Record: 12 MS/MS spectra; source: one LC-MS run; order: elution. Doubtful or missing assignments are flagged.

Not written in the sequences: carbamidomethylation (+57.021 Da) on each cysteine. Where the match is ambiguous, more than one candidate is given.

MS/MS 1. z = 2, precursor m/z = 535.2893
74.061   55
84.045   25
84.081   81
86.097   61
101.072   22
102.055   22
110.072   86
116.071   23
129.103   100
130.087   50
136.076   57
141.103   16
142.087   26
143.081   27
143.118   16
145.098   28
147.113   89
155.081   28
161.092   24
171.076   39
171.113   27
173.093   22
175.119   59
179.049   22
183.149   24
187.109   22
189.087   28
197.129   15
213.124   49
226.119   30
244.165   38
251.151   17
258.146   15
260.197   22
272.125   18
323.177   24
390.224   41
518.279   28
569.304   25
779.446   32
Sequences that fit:
- TSTPIHSTPK isolated at M+1 - 0.99
Monoisotopic mass: 1067.5611 Da
Fragment matches: 129.103 (y1-H2O) | 147.113 (y1) | 110.072 (imm(H)) | 84.081 (imm(K-NH3)) | 86.097 (imm(L/I)) | 74.061 (a1) | 130.087 (y1-NH3) | 390.224 (y7++) | 171.076 (b2-H2O) | 244.165 (y2) | 779.446 (y7) | 189.087 (b2) | 569.304 (y5) | 161.092 (a2) | 272.125 (b3-H2O) | 251.151 (internal IH)

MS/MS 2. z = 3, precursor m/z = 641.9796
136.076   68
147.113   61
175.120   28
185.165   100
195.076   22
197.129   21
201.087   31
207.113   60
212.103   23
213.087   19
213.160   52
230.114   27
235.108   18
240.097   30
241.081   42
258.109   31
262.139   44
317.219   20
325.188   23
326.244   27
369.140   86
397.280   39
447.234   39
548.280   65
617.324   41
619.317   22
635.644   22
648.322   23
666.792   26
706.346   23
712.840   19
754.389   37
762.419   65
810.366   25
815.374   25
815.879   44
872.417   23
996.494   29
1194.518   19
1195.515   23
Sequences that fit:
- QEQLEAEVNQHGGQIDK isolated at M+1 - 0.99
Monoisotopic mass: 1921.9130 Da
Fragment matches: 369.140 (b3-NH3) | 548.280 (y10++) | 147.113 (y1) | 262.139 (y2) | 241.081 (b2-NH3) | 617.324 (y6) | 754.389 (y7) | 258.109 (b2) | 201.087 (internal EA) | 240.097 (b2-H2O) | 996.494 (y9) | 230.114 (a2) | 810.366 (b7-H2O) | 648.322 (y12++) | 635.644 (parent-H2O+++) | 712.840 (y13++)

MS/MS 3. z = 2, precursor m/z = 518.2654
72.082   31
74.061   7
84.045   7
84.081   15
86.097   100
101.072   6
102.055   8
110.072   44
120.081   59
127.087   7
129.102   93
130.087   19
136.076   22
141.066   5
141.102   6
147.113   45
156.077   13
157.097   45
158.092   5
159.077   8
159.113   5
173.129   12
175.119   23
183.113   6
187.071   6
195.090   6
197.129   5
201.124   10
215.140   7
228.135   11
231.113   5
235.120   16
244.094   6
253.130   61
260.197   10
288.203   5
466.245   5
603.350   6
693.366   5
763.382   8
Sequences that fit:
- GVADGGINVPH - 0.99
Monoisotopic mass: 1034.5145 Da
Error: +1.7 ppm
Fragment matches: 86.097 (imm(L/I)) | 129.102 (a2) | 253.130 (y2) | 157.097 (b2) | 110.072 (imm(H)) | 72.082 (imm(V)) | 235.120 (y2-H2O) | 156.077 (y1) | 228.135 (b3) | 159.077 (internal AD-CO) | 244.094 (internal ADG) | 187.071 (internal AD) | 693.366 (y7) | 197.129 (internal VP) | 466.245 (y4)

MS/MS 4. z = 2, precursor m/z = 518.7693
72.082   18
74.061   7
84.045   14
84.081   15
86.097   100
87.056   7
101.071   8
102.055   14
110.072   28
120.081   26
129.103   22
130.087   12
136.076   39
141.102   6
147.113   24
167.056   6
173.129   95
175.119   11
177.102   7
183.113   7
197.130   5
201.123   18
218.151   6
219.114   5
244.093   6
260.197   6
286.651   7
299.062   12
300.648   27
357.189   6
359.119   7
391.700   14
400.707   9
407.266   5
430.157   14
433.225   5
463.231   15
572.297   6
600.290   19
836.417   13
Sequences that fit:
- SIDENAFLK - 0.98
Monoisotopic mass: 1035.5237 Da
Error: +0.4 ppm
Fragment matches: 86.097 (imm(L/I)) | 173.129 (a2) | 120.081 (imm(F)) | 147.113 (y1) | 129.103 (y1-H2O) | 201.123 (b2) | 84.081 (imm(K-NH3)) | 102.055 (imm(E)) | 84.045 (imm(E-H2O)) | 430.157 (internal DENA) | 836.417 (y7) | 130.087 (y1-NH3) | 87.056 (imm(N)) | 359.119 (internal DEN) | 183.113 (b2-H2O) | 244.093 (internal EN) | 260.197 (y2) | 407.266 (y3) | 219.114 (internal AF)

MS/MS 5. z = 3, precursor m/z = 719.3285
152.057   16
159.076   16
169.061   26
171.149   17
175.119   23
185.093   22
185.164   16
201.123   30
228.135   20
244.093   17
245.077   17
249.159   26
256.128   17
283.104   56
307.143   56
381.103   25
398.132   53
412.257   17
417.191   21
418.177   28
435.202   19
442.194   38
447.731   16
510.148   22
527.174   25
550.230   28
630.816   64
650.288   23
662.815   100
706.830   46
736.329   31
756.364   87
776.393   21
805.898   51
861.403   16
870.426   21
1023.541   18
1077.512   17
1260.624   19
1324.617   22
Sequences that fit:
- EGNDEVVIREYDSVDQCK isolated at M+1 - 0.99
Monoisotopic mass: 2153.9535 Da
Fragment matches: 756.364 (y12++) | 283.104 (b3-H2O) | 307.143 (y2) | 398.132 (b4-H2O) | 805.898 (y13++) | 706.830 (y11++) | 736.329 (y6) | 550.230 (y4) | 418.177 (y3-NH3) | 169.061 (b2-H2O) | 527.174 (b5-H2O) | 650.288 (y10++) | 870.426 (y14++) | 417.191 (y3-H2O) | 435.202 (y3) | 244.093 (internal DQ) | 245.077 (internal DE) | 159.076 (a2)

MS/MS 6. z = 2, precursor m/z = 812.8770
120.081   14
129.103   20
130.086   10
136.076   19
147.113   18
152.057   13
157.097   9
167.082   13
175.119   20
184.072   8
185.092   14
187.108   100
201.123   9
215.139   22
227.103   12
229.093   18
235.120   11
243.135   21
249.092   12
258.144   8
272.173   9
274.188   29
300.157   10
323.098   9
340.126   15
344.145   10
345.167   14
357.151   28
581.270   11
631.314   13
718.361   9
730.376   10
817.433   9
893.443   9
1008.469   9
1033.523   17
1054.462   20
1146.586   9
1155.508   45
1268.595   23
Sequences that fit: unidentified

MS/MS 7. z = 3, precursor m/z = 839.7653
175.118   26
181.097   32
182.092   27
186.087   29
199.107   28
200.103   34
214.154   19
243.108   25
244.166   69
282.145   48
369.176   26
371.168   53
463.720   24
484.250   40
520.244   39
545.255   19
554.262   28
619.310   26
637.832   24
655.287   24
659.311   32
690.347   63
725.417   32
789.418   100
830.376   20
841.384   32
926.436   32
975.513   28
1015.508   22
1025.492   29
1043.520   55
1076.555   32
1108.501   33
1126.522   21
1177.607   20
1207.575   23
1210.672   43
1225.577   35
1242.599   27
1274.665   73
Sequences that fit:
- QAPPPHTEPSTVPTTSVVAVM[+15.9949]EPK isolated at M+1 - 0.90
Monoisotopic mass: 2515.2628 Da
Fragment matches: 789.418 (y7) | 1274.665 (y12) | 244.166 (y2) | 690.347 (y6) | 1210.672 (y12-CH4SO) | 520.244 (y4) | 1225.577 (b12-NH3) | 200.103 (b2) | 841.384 (b8-NH3) | 1076.555 (y10) | 181.097 (internal PT-H2O) | 725.417 (y7-CH4SO) | 659.311 (internal PPPHTE) | 199.107 (internal PT) | 975.513 (y9) | 182.092 (b2-H2O) | 1242.599 (b12) | 619.310 (y5) | 637.832 (y12++) | 1126.522 (b11-NH3) | 1177.607 (y11)

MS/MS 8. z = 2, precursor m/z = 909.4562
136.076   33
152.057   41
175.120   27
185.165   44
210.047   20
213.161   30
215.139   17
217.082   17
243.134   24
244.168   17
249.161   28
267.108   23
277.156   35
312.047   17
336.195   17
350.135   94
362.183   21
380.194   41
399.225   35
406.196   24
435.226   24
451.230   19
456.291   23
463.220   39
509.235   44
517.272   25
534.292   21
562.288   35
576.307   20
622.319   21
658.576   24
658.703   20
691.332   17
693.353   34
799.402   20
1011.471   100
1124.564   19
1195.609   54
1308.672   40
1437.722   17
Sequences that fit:
- LEHEIALPDEEPTAPR isolated at M+1 - 0.90
Monoisotopic mass: 1815.9003 Da
Fragment matches: 1011.471 (y9) | 1195.609 (y11) | 509.235 (b4) | 380.194 (b3) | 1308.672 (y12) | 693.353 (b6) | 175.120 (y1) | 243.134 (b2) | 622.319 (b5) | 362.183 (b3-H2O) | 799.402 (y7) | 1124.564 (y10) | 451.230 (internal HEIA) | 215.139 (a2) | 1437.722 (y13)

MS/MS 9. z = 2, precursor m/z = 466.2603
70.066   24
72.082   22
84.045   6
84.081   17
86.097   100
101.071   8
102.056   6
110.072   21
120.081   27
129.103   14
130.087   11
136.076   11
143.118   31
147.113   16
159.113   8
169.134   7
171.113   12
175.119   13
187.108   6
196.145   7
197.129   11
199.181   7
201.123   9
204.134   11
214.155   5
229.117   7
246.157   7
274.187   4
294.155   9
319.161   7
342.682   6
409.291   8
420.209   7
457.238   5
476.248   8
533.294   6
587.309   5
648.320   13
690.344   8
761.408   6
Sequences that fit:
- GLIDLTN[+0.9840]GK - 0.90
- GIIDTEVGK - 0.05
Monoisotopic mass: 930.5022 Da
Error: +4.1 ppm
Fragment matches (top candidate): 86.097 (imm(L/I)) | 143.118 (a2) | 84.081 (imm(K-NH3)) | 147.113 (y1) | 129.103 (y1-H2O) | 648.320 (y6) | 171.113 (b2) | 130.087 (y1-NH3) | 204.134 (y2) | 201.123 (internal ID-CO) | 229.117 (internal ID) | 420.209 (y4) | 319.161 (y3) | 761.408 (y7) | 187.108 (y2-NH3) | 533.294 (y5)

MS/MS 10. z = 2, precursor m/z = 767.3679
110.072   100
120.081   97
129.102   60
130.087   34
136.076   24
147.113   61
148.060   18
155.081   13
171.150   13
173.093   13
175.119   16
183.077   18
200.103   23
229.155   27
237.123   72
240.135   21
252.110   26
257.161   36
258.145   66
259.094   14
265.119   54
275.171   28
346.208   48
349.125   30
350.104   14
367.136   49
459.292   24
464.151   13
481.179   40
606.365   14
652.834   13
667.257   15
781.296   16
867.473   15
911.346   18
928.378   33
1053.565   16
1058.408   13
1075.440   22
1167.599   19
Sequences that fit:
- DNHNWNFFLAQK - 0.99
Monoisotopic mass: 1532.7161 Da
Error: +3.4 ppm
Fragment matches: 110.072 (imm(H)) | 120.081 (imm(F)) | 258.145 (y2-NH3) | 147.113 (y1) | 129.102 (y1-H2O) | 367.136 (b3) | 346.208 (y3) | 481.179 (b4) | 257.161 (y2-H2O) | 130.087 (y1-NH3) | 928.378 (b7) | 349.125 (b3-H2O) | 275.171 (y2) | 252.110 (internal NH) | 459.292 (y4) | 200.103 (internal AQ) | 1075.440 (b8) | 1167.599 (y9) | 911.346 (b7-NH3) | 1053.565 (y8) | 781.296 (b6) | 867.473 (y7) | 667.257 (b5) | 606.365 (y5) | 350.104 (b3-NH3) | 1058.408 (b8-NH3) | 464.151 (b4-NH3) | 652.834 (y10++)

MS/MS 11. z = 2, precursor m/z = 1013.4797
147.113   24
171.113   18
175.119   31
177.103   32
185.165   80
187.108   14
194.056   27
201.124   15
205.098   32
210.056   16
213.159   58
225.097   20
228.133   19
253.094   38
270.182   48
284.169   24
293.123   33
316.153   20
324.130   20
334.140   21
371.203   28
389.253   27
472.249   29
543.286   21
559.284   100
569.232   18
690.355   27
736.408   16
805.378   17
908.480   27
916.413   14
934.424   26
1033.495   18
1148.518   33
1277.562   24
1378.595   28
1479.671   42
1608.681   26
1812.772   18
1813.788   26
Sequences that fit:
- VIGFETTEDVEDFATSHK isolated at M+1 - 0.99
Monoisotopic mass: 2023.9375 Da
Fragment matches: 185.165 (a2) | 213.159 (b2) | 270.182 (b3) | 1479.671 (y13) | 1148.518 (y10) | 177.103 (internal GF-CO) | 205.098 (internal GF) | 472.249 (y4) | 371.203 (y3) | 1378.595 (y12) | 690.355 (y6) | 934.424 (y8) | 1813.788 (y16 isotope) | 147.113 (y1) | 284.169 (y2) | 1277.562 (y11) | 334.140 (internal GFE) | 543.286 (y5) | 225.097 (internal SH) | 1033.495 (y9) | 171.113 (internal IG) | 1812.772 (y16) | 805.378 (y7) | 916.413 (y8-H2O)

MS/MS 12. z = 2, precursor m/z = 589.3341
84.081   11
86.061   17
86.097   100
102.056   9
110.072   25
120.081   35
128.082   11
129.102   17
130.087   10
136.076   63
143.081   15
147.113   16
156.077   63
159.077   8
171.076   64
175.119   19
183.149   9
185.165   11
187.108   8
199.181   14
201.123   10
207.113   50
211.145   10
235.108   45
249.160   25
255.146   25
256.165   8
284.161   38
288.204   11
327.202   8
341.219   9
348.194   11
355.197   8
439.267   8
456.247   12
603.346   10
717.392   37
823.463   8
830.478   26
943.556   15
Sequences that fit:
- SFLINSVELR - 0.99
Monoisotopic mass: 1176.6503 Da
Error: +2.9 ppm
Fragment matches: 86.097 (imm(L/I)) | 207.113 (a2) | 235.108 (b2) | 717.392 (y6) | 120.081 (imm(F)) | 830.478 (y7) | 175.119 (y1) | 943.556 (y8) | 348.194 (b3) | 288.204 (y2) | 603.346 (y5) | 341.219 (internal LIN) | 102.056 (imm(E))

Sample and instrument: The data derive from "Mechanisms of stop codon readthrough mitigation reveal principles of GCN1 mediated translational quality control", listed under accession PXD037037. Species listed for the study: Caenorhabditis elegans and Homo sapiens. Enzymatic digestion was performed using trypsin. Acquisition: HCD on Q Exactive HF.